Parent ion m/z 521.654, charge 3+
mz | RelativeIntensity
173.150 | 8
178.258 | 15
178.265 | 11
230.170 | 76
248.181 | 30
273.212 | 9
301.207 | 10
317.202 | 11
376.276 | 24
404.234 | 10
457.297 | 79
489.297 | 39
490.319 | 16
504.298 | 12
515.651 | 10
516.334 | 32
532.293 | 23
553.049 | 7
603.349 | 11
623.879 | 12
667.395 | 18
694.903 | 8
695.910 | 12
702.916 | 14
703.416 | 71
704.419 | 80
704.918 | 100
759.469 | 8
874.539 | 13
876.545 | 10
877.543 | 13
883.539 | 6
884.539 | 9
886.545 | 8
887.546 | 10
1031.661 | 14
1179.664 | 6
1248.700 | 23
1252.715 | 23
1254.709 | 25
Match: (tmt)-SSQPSNK(tmt)K(tmt) (almost certain)
Molecular formula: C59[13C]12H122N15[15N]3O20
Intensity explained: 24%
Cleavages seen: 4 of 7
Precursor neutral mass: 1561.940 Da
Ion assignments: 230.170 is whole tag; 317.202 is b1; 376.276 is y1; 404.234 is b2; 504.298 is a3; 515.651 is prec-H2O+++; 516.334 is y5++; 532.293 is b3; 623.879 is y7++; 1031.661 is y5

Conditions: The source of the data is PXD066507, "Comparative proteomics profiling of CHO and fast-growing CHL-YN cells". Sampled organism(s): Cricetulus griseus. Proteolytic enzyme: trypsin. The instrument in this experiment was Orbitrap Fusion Lumos; ions were fragmented by HCD.